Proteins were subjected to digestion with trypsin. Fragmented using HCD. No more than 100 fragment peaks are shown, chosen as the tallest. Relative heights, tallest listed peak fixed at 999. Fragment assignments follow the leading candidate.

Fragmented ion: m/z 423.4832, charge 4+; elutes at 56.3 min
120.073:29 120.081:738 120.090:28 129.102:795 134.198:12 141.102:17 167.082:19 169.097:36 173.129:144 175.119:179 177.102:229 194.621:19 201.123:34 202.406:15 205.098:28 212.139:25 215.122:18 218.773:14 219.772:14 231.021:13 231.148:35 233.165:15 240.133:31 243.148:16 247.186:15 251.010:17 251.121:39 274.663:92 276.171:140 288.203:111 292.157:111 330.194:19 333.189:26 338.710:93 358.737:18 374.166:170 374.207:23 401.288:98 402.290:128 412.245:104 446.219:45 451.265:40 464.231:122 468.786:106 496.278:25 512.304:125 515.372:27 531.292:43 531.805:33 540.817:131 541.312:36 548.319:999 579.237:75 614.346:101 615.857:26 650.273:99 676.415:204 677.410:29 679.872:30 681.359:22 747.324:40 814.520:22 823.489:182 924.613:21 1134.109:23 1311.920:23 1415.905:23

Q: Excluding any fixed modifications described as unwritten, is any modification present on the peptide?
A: None.

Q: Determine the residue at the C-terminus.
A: R, arginine.

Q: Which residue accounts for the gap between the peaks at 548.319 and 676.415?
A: gap=128.096; residue=lysine (K); residue mass=128.095

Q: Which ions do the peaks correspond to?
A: y1 = 175.12 | y2 = 288.20 | y3 = 451.27 | y4 = 548.32 | y4^2+ = 274.66 | y5 = 676.42 | y5^2+ = 338.71 | y6 = 823.49 | y6^2+ = 412.25 | y7^2+ = 468.79 | y8^2+ = 512.30 | y9^2+ = 540.82 | y10^2+ = 614.35 | y11^2+ = 679.87 | y12^3+ = 496.28 | b2 = 205.10 | b3 = 333.19 | b4 = 464.23 | y4-NH3 = 531.29 | y5-NH3^2+ = 330.19 | y9-H2O^2+ = 531.81 | b4-H2O = 446.22 | a2 = 177.10 | SL-CO internal = 173.13 | SL internal = 201.12 | FK internal = 276.17 | PYI internal = 374.21 | immonium F = 120.08

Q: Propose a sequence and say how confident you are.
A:
  GFKMFGSLFKPYIR [firm]

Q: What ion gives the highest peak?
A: m/z 548.319 is due to y4, that is, the last 4 residues (PYIR), charge 1+.

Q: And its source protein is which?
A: Pleckstrin homology domain-containing family G member 5 (PLEKHG5, O94827), residues 424 to 437.